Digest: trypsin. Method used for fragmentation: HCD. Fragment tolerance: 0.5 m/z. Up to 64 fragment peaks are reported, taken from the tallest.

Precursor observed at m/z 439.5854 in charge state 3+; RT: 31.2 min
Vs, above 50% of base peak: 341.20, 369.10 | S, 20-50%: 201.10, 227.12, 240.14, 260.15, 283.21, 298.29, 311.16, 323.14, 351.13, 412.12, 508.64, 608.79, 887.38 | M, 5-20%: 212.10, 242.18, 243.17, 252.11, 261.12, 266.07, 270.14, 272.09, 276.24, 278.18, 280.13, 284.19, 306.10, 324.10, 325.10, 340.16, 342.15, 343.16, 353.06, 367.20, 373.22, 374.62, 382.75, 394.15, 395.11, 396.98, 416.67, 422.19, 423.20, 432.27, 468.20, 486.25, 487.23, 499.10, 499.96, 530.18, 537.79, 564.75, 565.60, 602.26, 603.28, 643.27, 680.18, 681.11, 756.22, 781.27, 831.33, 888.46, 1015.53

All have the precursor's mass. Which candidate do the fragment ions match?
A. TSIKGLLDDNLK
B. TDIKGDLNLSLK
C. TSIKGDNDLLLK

Candidate C. Ion types: b and y; matched: 8 for A, 3 for B and 12 for C.

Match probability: 0.99
Annotation: 242.18 -> y2-H2O, 260.15 -> y2, 373.22 -> y3, 412.12 -> b4-H2O, 486.25 -> y4, 508.64 -> y9++, 564.75 -> y10++, 602.26 -> b6, 608.79 -> y11++, 831.33 -> b8, 887.38 -> y8, 1015.53 -> y9